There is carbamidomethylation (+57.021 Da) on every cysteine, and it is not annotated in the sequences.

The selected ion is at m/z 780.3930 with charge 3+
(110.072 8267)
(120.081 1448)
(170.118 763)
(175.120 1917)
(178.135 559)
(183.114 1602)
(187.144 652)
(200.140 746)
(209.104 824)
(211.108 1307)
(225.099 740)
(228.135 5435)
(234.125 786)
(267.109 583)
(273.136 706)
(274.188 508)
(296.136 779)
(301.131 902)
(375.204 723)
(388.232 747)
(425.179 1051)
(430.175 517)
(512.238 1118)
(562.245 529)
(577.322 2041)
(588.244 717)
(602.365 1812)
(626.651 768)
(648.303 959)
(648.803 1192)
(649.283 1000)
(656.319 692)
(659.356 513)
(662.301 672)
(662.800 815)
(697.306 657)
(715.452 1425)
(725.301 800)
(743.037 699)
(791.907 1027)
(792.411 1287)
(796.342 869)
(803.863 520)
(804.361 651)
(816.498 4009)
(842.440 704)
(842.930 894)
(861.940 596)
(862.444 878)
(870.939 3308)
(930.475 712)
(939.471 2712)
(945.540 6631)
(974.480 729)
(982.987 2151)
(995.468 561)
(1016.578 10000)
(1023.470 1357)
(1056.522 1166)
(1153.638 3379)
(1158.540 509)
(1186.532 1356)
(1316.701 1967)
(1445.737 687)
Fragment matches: 175.120 -> y1, 274.188 -> y2, 388.232 -> y3, 602.365 -> y4, 715.452 -> y5, 816.498 -> y6, 945.540 -> y7, 1016.578 -> y8, 1153.638 -> y9, 577.322 -> y9^2+, 1316.701 -> y10, 1445.737 -> y11, 791.907 -> y12^2+, 870.939 -> y14^2+, 939.471 -> y15^2+, 982.987 -> y16^2+, 1056.522 -> y17^2+, 228.135 -> b2, 375.204 -> b3, 656.319 -> b6, 1023.470 -> b9, 512.238 -> b9^2+, 1186.532 -> b10, 662.301 -> b11^2+, 861.940 -> y14-H2O^2+, 974.480 -> y16-NH3^2+, 211.108 -> b2-NH3, 803.863 -> b14-H2O^2+, 200.140 -> a2, 995.468 -> a9, 1158.540 -> a10, 209.104 -> HA internal, 225.099 -> SH internal, 267.109 -> HE internal, 273.136 -> YH-CO internal, 296.136 -> HGT internal, 301.131 -> YH internal, 425.179 -> GTHE internal, 430.175 -> HEY internal, 110.072 -> immonium H, 120.081 -> immonium F, 662.800 -> b11^2+ iso1, 792.411 -> y12^2+ iso1, 804.361 -> b14-H2O^2+ iso1, 862.444 -> y14-H2O^2+ iso1
Assignment: LNFSHGTHEYHAETIK(+86.04)NVR
Estimated confidence: strong, 90%
Runners-up: -
Theoretical neutral mass: 2338.1454 Da
Precursor error: +5.0 ppm
Backbone bonds with an ion: 17 of 18
From protein: Pyruvate kinase PKM (Pkm, P52480)
Residues: 74-92
Protein's organism: Mus musculus
Order not shown by the fragments: L1-N2

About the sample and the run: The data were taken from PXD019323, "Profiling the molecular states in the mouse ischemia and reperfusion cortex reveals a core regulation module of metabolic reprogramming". The sample was prepared from Mus musculus. Enzymatic digestion was performed using trypsin. MS/MS on Q Exactive Plus, fragmentation by HCD.